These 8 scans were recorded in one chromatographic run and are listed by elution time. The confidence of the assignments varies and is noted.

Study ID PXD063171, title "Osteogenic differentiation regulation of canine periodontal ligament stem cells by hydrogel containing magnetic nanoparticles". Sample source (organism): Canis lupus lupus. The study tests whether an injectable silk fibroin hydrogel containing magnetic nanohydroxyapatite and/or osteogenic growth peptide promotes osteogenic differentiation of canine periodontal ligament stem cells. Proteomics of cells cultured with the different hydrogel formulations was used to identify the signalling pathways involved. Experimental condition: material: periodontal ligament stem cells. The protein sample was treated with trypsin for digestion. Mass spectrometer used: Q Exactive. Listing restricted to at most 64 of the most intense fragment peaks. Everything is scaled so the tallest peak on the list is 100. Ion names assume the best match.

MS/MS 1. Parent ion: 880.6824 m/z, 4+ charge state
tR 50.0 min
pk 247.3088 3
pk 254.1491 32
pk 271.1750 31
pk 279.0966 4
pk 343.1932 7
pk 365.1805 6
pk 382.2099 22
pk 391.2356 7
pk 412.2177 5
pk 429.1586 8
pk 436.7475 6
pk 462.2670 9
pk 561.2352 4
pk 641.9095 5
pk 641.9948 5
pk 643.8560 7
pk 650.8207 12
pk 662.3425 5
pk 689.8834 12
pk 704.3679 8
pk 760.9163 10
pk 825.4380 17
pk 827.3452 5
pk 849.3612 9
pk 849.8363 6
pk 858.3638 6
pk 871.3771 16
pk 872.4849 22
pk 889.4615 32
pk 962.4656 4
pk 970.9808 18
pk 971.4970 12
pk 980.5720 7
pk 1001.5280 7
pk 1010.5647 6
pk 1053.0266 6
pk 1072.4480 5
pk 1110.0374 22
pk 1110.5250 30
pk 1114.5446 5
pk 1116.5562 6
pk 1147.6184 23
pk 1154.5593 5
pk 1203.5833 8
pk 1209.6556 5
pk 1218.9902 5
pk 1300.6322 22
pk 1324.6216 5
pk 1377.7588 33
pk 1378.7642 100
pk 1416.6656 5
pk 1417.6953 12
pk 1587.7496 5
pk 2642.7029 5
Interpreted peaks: 391.2356 y3, 462.2670 y4, 662.3425 y6, 872.4849 y8, 436.7475 y8++, 1001.5280 y9, 1116.5562 y10, 1203.5833 y11, 1300.6322 y12, 650.8207 y12++, 1010.5647 b9, 1147.6184 b10, 704.3679 b12++, 760.9163 b13++, 825.4380 b14++, 889.4615 b15++, 970.9808 b16++, 1110.0374 b18++, 382.2099 b3-NH3, 962.4656 b16-NH3++, 429.1586 int. PSDE
Candidate: RIEVEQALAHPYLEQYYDPSDEPIAEAPFK selected as M+1 (fairly high)
PTMs: none
Intensity explained: 40%

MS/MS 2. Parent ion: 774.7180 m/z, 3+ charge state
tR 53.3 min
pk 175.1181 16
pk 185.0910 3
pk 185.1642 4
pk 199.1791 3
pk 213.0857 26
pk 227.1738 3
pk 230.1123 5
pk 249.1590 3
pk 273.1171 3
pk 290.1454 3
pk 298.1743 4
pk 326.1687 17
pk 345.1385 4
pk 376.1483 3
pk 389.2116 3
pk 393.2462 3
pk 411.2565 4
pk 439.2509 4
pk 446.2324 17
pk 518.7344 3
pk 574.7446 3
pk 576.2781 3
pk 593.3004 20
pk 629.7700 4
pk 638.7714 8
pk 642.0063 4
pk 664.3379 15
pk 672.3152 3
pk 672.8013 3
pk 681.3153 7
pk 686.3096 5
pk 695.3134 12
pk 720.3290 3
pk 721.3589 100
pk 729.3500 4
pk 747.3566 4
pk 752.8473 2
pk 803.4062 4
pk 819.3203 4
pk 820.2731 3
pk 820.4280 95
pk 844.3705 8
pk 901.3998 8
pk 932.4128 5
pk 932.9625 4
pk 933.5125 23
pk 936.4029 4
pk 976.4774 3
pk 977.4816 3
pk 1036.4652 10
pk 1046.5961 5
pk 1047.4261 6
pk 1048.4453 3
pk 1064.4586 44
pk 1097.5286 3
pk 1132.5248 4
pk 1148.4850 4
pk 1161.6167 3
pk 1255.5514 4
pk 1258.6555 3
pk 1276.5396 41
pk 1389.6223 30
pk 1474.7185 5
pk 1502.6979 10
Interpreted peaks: 175.1181 y1, 290.1454 y2, 389.2116 y3, 446.2324 y4, 593.3004 y5, 664.3379 y6, 721.3589 y7, 820.4280 y8, 933.5125 y9, 1046.5961 y10, 1161.6167 y11, 932.9625 y17++, 1097.5286 y20++, 230.1123 b3, 345.1385 b4, 729.3500 b7, 844.3705 b8, 901.3998 b9, 1064.4586 b10, 1276.5396 b12, 638.7714 b12++, 1389.6223 b13, 695.3134 b13++, 1502.6979 b14, 273.1171 y2-NH3, 576.2781 y5-NH3, 803.4062 y8-NH3, 1047.4261 b10-NH3, 629.7700 b12-H2O++, 686.3096 b13-H2O++, 1036.4652 a10, 1474.7185 a14, 185.0910 int. PD-CO, 199.1791 int. LI-CO, 213.0857 int. PD, 227.1738 int. LI, 326.1687 int. PDL, 376.1483 int. YPD, 439.2509 int. PDLI
Candidate: GATDIDRN[+0.9840]GYPDLIVGAFGVDR (high)
PTMs: deamidation on N8
Precursor error: +1.5 ppm
Intensity explained: 87%

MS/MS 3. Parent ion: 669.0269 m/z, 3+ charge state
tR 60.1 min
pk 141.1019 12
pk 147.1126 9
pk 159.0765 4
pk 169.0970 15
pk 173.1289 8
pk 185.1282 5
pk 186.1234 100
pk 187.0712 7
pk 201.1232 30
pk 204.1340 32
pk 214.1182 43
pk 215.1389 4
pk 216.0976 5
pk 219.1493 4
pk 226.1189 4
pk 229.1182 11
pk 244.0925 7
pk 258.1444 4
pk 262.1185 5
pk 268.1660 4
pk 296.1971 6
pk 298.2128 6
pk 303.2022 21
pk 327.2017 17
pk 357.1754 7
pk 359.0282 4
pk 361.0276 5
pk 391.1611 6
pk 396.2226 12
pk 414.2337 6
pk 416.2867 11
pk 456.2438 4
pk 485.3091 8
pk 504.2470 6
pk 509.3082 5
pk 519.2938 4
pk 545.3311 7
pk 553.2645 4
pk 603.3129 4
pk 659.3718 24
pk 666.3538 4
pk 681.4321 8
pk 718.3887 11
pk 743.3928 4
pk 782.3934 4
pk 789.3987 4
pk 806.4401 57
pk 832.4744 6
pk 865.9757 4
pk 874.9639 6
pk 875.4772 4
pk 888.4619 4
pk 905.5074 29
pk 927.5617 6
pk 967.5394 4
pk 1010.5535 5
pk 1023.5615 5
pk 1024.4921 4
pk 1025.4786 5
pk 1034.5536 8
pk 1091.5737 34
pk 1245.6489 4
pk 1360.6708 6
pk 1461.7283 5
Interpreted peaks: 147.1126 y1, 204.1340 y2, 303.2022 y3, 416.2867 y4, 545.3311 y5, 659.3718 y6, 806.4401 y7, 905.5074 y8, 1034.5536 y9, 1091.5737 y10, 214.1182 b2, 327.2017 b3, 414.2337 b4, 743.3928 b7, 1245.6489 y11-NH3, 1360.6708 y12-NH3, 1461.7283 y13-NH3, 396.2226 b4-H2O, 509.3082 b5-H2O, 186.1234 a2, 159.0765 int. GE-CO, 173.1289 int. LS-CO, 187.0712 int. GE, 201.1232 int. LS, 215.1389 int. LT, 216.0976 int. NE-CO, 229.1182 int. EV, 244.0925 int. NE, 262.1185 int. FN, 357.1754 int. NEL, 391.1611 int. FNE, 456.2438 int. NELV, 504.2470 int. FNEL
Candidate: NVLSLTDK[+43.0058]GEVFNELVGK (fairly high)
PTMs: carbamylation on K8
Precursor error: +3.0 ppm
Intensity explained: 76%

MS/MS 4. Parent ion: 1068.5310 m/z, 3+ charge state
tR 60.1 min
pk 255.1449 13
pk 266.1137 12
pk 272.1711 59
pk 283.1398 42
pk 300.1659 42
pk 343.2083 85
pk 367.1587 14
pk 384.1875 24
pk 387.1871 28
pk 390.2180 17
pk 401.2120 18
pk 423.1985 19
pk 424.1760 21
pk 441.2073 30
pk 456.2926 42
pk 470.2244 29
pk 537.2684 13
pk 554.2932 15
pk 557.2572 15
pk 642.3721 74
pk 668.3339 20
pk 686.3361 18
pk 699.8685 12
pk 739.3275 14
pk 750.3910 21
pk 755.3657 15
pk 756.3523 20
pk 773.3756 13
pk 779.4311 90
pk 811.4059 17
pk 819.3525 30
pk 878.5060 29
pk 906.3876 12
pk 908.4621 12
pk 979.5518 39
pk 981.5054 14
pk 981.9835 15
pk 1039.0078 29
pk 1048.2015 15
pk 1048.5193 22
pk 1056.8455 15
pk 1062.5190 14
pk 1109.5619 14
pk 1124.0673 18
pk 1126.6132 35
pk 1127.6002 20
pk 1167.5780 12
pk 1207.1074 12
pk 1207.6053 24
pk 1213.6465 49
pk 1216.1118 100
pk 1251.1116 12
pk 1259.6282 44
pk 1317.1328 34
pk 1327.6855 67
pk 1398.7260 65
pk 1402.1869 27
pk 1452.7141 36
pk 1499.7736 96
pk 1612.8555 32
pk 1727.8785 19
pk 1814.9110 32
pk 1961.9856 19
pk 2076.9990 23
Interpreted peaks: 272.1711 y2, 343.2083 y3, 456.2926 y4, 642.3721 y5, 779.4311 y6, 390.2180 y6++, 878.5060 y7, 979.5518 y8, 1126.6132 y9, 1213.6465 y10, 1327.6855 y11, 1398.7260 y12, 699.8685 y12++, 1499.7736 y13, 750.3910 y13++, 1612.8555 y14, 1727.8785 y15, 1814.9110 y16, 1961.9856 y17, 981.5054 y17++, 2076.9990 y18, 1039.0078 y18++, 1124.0673 y20++, 1167.5780 y21++, 1216.1118 y22++, 1259.6282 y23++, 1317.1328 y24++, 1402.1869 y26++, 1452.7141 y27++, 300.1659 b2, 401.2120 b3, 773.3756 b7, 255.1449 y2-NH3, 1207.1074 y22-H2O++, 1251.1116 y23-NH3++, 283.1398 b2-NH3, 384.1875 b3-NH3, 441.2073 b4-NH3, 554.2932 b5-NH3, 668.3339 b6-H2O, 755.3657 b7-H2O, 756.3523 b7-NH3, 470.2244 b9-H2O++, 1109.5619 b11-H2O, 1062.5190 p-H2O+++, 387.1871 int. TGLD, 1207.6053 y22-H2O++ isotope
Candidate: QK[+43.0058]TGLDSPSGIDFSDITANSFTVHWIAPR (fairly high)
PTMs: carbamylation on K2
Precursor error: +0.9 ppm
Intensity explained: 85%

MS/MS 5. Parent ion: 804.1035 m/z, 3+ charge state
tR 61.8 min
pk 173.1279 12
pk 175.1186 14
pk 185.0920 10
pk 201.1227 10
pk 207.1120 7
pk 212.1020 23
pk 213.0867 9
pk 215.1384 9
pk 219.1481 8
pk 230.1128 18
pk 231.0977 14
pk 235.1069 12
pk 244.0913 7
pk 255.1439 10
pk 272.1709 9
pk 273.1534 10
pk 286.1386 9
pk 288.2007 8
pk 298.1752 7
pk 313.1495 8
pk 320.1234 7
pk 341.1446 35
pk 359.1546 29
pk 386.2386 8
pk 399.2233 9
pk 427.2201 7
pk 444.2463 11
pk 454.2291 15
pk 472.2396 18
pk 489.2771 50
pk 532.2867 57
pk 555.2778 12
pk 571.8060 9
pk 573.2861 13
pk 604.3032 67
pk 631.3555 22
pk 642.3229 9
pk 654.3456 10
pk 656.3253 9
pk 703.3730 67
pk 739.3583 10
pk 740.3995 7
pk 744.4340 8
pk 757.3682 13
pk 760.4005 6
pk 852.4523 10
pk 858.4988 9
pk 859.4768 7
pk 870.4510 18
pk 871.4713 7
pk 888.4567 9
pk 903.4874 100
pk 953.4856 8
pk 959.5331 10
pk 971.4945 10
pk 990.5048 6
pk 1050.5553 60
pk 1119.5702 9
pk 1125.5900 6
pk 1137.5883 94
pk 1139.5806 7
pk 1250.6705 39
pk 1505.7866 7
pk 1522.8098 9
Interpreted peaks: 175.1186 y1, 288.2007 y2, 489.2771 y4, 604.3032 y5, 703.3730 y6, 903.4874 y8, 1050.5553 y9, 1137.5883 y10, 1250.6705 y11, 1522.8098 y13, 230.1128 b3, 359.1546 b4, 472.2396 b5, 573.2861 b6, 888.4567 b9, 1119.5702 y10-H2O, 1505.7866 y13-NH3, 212.1020 b3-H2O, 341.1446 b4-H2O, 454.2291 b5-H2O, 555.2778 b6-H2O, 656.3253 b7-H2O, 757.3682 b8-H2O, 870.4510 b9-H2O, 971.4945 b10-H2O, 571.8060 b11-H2O++, 444.2463 a5, 173.1279 int. LS-CO, 201.1227 int. LS, 207.1120 int. SF-CO, 213.0867 int. TE-H2O, 215.1384 int. IT, 231.0977 int. TE, 235.1069 int. SF, 255.1439 int. TK[+43.0058]-H2O, 273.1534 int. TK[+43.0058], 386.2386 int. ITK[+43.0058]
Candidate: GATEITTTITK[+43.0058]LSFVTVDSNLR (fairly high)
PTMs: carbamylation on K11
Precursor error: +5.6 ppm
Intensity explained: 76%

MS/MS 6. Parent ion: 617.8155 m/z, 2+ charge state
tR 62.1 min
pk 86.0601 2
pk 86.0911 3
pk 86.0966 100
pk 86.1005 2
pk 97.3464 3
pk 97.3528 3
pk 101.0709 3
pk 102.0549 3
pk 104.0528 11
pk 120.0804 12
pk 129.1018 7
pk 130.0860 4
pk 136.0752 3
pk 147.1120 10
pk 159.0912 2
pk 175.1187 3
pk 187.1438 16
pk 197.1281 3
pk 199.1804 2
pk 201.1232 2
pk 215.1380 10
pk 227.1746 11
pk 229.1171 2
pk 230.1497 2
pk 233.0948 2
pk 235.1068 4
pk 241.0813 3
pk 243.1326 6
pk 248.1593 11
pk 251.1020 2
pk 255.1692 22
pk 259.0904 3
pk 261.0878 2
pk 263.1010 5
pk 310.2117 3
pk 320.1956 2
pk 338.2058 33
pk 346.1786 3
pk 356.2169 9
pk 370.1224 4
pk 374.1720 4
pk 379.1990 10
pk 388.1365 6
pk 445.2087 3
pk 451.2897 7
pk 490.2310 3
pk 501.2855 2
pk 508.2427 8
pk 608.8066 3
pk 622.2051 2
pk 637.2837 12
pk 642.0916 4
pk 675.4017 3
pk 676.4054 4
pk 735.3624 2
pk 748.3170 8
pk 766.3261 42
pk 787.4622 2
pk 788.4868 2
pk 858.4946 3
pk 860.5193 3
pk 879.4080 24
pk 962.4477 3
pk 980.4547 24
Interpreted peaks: 147.1120 y1, 248.1593 y2, 379.1990 y3, 508.2427 y4, 637.2837 y5, 766.3261 y6, 879.4080 y7, 980.4547 y8, 255.1692 b2, 356.2169 b3, 129.1018 y1-H2O, 130.0860 y1-NH3, 230.1497 y2-H2O, 490.2310 y4-H2O, 748.3170 y6-H2O, 962.4477 y8-H2O, 338.2058 b3-H2O, 451.2897 b4-H2O, 227.1746 a2, 608.8066 p-H2O++, 187.1438 int. IT-CO, 197.1281 int. IT-H2O, 215.1380 int. IT, 233.0948 int. MT, 241.0813 int. EE-H2O, 243.1326 int. LE, 259.0904 int. EE, 261.0878 int. EM, 370.1224 int. EEE-H2O, 388.1365 int. EEE, 86.0966 L/I immonium, 102.0549 E immonium, 104.0528 M immonium
Candidate: [+27.9949]-LITLEEEMTK (fairly high)
PTMs: formylation on the N-terminus
Precursor error: +0.2 ppm
Intensity explained: 82%

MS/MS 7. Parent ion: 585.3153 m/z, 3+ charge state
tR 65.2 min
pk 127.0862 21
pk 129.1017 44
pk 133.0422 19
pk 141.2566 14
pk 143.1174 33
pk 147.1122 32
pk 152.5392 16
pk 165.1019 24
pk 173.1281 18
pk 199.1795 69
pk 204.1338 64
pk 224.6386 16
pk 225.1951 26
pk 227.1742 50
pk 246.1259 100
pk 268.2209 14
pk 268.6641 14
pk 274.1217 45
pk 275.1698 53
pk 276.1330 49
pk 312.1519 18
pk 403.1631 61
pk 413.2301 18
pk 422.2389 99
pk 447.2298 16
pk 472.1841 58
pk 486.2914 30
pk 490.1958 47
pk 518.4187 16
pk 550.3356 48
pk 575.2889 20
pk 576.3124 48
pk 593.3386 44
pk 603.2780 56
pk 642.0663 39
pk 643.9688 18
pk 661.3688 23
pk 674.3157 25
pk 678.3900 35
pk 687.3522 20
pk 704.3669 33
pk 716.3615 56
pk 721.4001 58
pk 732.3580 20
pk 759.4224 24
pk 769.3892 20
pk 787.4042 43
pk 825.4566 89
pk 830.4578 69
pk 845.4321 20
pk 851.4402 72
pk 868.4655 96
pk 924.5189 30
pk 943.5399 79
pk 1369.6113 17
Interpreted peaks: 147.1122 y1, 204.1338 y2, 275.1698 y3, 422.2389 y4, 593.3386 y5, 721.4001 y6, 868.4655 y7, 274.1217 b2, 403.1631 b3, 490.1958 b4, 603.2780 b5, 716.3615 b6, 787.4042 b7, 129.1017 y1-H2O, 576.3124 y5-NH3, 704.3669 y6-NH3, 851.4402 y7-NH3, 472.1841 b4-H2O, 769.3892 b7-H2O, 133.0422 a1, 246.1259 a2, 199.1795 int. LI-CO, 227.1742 int. LI, 276.1330 int. FQ
Candidate: C[+57.0215]IESLIAVFQK[+43.0058]FAGK (fairly high)
PTMs: carbamidomethylation on C1 and carbamylation on K11
Precursor error: +0.5 ppm
Intensity explained: 60%

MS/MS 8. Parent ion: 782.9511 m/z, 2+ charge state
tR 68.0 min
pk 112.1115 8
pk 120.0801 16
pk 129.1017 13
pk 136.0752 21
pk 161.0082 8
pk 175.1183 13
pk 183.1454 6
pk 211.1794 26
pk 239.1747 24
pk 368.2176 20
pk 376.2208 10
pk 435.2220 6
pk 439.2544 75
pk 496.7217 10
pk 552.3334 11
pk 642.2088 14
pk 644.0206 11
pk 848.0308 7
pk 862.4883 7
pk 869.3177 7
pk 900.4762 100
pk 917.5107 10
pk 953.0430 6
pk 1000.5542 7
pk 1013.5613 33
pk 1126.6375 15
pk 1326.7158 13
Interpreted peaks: 175.1183 y1, 900.4762 y8, 1013.5613 y9, 1126.6375 y10, 1326.7158 y12, 239.1747 b2, 368.2176 b3, 439.2544 b4, 552.3334 b5, 211.1794 a2
Candidate: [+26.0157]-VLEALLPLGSLEER (very low)